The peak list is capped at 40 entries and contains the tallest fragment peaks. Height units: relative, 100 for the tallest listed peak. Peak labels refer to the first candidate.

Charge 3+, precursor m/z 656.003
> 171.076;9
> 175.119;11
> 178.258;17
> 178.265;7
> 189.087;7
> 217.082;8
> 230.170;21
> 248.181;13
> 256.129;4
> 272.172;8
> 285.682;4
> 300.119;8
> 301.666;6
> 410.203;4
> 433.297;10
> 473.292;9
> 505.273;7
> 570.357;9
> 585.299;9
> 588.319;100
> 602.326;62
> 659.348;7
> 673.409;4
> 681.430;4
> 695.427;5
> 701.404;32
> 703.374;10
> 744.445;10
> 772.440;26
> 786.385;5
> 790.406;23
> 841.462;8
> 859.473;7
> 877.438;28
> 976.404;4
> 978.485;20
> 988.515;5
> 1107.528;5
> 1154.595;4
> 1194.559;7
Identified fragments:
y1	175.119
y5	505.273
y6	602.326
y6++	301.666
y7	703.374
y8	790.406
y9	877.438
y10	978.485
y11	1107.528
y12	1194.559
b2	473.292
b3	588.319
b4	701.404
b5	772.440
b6	859.473
b7	988.515
y6-NH3	585.299
b6-H2O	841.462
a4	673.409
a5	744.445
internal TS-H2O	171.076
internal TS	189.087
internal SE	217.082
internal TPG	256.129
tag ion	230.170
What it could be:
1. K(tmt)DDLASETSSTPGTATR	0.98
Modified residues: a TMT 6/10/11-plex tag on K1
Calculated monoisotopic mass: 1964.9854 Da
Intensity explained: 80%
Species: Cricetulus griseus
Precursor neutral mass: 1964.987 Da

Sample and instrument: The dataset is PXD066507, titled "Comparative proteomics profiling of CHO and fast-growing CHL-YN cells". Derived from Cricetulus griseus. Protease for the digest: trypsin. Recorded with HCD fragmentation (instrument: Orbitrap Fusion Lumos).